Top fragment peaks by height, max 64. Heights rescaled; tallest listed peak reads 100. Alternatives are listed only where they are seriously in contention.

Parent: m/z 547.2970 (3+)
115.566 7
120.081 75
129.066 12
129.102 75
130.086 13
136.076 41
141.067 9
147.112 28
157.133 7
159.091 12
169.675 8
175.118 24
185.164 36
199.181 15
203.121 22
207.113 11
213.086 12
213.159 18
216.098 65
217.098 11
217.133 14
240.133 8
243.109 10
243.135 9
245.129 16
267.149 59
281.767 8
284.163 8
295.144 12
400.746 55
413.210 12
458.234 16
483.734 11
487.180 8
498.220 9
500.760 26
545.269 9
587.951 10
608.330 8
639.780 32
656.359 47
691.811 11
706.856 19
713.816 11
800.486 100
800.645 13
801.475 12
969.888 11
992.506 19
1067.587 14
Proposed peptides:
- TNIPFLENVAKHEK | 90%
Monoisotopic mass: 1638.8730 Da | Backbone bonds with an ion: 5 of 13 | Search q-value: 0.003 | Protein: Pyruvate carboxylase (BATR1942_05205, A0ABM5LVT0) | Species: Bacillus atrophaeus | Observed mass: 1638.869 Da
Peaks accounted for: 147.112 [y1], 413.210 [y3], 207.113 [y3²⁺], 1067.587 [y9], 656.359 [y11²⁺], 216.098 [b2], 129.102 [y1-H2O], 130.086 [y1-NH3], 120.081 [imm F]

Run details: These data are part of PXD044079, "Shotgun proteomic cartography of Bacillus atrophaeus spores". The sample derives from Bacillus atrophaeus ATCC 9372. Experimental condition: strain: ATCC 9372; material: spores; extract: SDS-PAGE single band, trypsin digest. The proteins had been digested by trypsin. The peptides were measured on Q Exactive HF.